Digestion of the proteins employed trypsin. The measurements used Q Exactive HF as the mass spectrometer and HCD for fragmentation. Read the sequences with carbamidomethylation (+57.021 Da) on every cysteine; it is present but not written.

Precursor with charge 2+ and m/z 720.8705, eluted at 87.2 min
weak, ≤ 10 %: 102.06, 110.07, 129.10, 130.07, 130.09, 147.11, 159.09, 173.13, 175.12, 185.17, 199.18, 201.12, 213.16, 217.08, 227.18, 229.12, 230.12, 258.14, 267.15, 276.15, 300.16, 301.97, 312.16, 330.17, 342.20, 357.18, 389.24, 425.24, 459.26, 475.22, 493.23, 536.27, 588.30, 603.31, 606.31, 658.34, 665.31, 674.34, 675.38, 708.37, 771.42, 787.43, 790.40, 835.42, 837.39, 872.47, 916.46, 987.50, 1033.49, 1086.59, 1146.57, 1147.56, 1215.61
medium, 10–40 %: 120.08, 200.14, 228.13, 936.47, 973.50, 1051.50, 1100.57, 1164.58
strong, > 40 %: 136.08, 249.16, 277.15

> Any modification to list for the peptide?
Yep: oxidation on M9.

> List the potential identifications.
YIIDTIGEM(ox)LEK
Estimated confidence: very high

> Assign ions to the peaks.
102.06 E immonium, 129.10 y1-H2O, 130.09 y1-NH3, 136.08 Y immonium, 147.11 y1, 199.18 II-CO internal, 201.12 ID-CO internal, 217.08 DT internal, 227.18 II internal, 229.12 ID internal, 249.16 a2, 258.14 y2-H2O, 276.15 y2, 277.15 b2, 300.16 IGE internal, 312.16 IDT-H2O internal, 330.17 IDT internal, 342.20 IID internal, 389.24 y3, 536.27 y4, 588.30 b5-H2O, 606.31 b5, 658.34 y6-CH4SO, 665.31 y5, 771.42 y7-CH4SO, 835.42 y7, 936.47 y8, 987.50 y9-CH4SO, 1033.49 y9-H2O, 1051.50 y9, 1146.57 y10-H2O, 1147.56 b10-H2O, 1164.58 y10

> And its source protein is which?
Transportin MOS14 (MOS14, Q8GUL2), residues 692 to 703 (shared; other genes: 2).

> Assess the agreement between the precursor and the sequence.
Expected m/z 720.8682; deviation +3.2 ppm.